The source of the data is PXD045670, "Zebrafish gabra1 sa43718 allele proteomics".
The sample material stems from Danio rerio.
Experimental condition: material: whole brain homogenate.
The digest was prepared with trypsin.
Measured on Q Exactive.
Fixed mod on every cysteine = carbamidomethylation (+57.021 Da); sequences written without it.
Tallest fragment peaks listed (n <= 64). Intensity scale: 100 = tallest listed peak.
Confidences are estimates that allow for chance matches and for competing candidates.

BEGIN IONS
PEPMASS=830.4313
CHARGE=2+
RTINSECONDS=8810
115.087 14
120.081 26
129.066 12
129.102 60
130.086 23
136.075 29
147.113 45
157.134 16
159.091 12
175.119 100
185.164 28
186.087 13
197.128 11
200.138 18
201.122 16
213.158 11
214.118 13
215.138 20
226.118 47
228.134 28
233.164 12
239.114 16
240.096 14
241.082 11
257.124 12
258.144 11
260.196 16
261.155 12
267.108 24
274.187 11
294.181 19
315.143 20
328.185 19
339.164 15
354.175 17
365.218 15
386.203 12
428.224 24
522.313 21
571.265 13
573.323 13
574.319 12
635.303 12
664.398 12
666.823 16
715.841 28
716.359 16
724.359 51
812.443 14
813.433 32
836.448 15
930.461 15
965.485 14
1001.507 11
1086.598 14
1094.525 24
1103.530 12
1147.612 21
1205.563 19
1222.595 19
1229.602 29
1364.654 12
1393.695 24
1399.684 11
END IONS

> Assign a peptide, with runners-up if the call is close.
VIPQQEEGDVTVAFK (confidence 0.99)

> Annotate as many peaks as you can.
147.113 y1 +K; 294.181 y2 +F; 365.218 y3 +A; 664.398 y6 +VTV; 836.448 y8 +GD; 965.485 y9 +E; 1094.525 y10 +E; 1222.595 y11 +Q; 724.359 y13²⁺ +PQ; 213.158 b2 +VI; 129.102 y1-H2O; 130.086 y1-NH3; 1205.563 y11-NH3; 666.823 y12-H2O²⁺; 715.841 y13-NH3²⁺; 185.164 a2; 354.175 internal PQQ; 120.081 Imm-F

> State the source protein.
Dynactin subunit 4 (dctn4, Q561T8), residues 413 to 427.

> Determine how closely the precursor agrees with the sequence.
Against the calculated m/z of 830.4331, the error is -2.1 ppm.

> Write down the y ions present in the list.
y1, y2, y3, y6, y8, y9, y10, y11 and y13.